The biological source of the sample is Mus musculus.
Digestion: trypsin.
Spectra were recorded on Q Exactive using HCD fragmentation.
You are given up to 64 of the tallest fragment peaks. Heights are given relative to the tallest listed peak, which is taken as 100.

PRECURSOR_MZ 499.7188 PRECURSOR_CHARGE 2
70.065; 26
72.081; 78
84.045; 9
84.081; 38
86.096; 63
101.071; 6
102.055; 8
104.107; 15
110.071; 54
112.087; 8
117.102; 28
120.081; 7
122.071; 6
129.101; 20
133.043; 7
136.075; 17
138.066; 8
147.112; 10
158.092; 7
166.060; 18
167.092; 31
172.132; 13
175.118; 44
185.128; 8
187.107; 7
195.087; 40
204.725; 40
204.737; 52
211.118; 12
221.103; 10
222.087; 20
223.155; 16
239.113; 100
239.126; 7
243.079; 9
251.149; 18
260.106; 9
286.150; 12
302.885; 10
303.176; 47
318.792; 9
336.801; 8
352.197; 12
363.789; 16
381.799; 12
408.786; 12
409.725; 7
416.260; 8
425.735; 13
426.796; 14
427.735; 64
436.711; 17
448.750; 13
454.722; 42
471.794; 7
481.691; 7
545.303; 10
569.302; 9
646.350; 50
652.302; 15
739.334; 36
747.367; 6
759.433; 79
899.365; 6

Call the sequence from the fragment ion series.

From precursor m/z 499.7188 and charge 2+, the neutral mass comes to 997.423 Da.

y series, C-terminal residue first, counted from water plus a proton (19.018):
y1 175.118: +156.100 = R
y2 303.176: +128.058 = Q
y 652.302: +349.126 = a gap consistent with W + Y
y 739.334: +87.032 = S
y 899.365: +160.031 = C(+57.02)
Last y ion to whole peptide (MH+): 99.07 = V

So far the sequence reads VC(cam)S<gap 349.126>QR, with masses in place of the unread parts.

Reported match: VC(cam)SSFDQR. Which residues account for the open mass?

The gap of 349.126 is SFD, calculated 349.127.
The whole peptide comes to 997.429 Da, against 997.423 measured.

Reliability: 99%
Assignments:
| m/z | ion |
|---|---|
| 72.081 | Imm-V |
| 84.045 | Imm-Q-NH3 |
| 101.071 | Imm-Q |
| 112.087 | Imm-R-NH3 |
| 120.081 | Imm-F |
| 133.043 | Imm-C(cam) |
| 158.092 | y(1)-NH3+ |
| 175.118 | y(1)+ |
| 260.106 | b(2)+ |
| 286.150 | y(2)-NH3+ |
| 303.176 | y(2)+ |
| 652.302 | y(5)+ |
| 739.334 | y(6)+ |
| 899.365 | y(7)+ |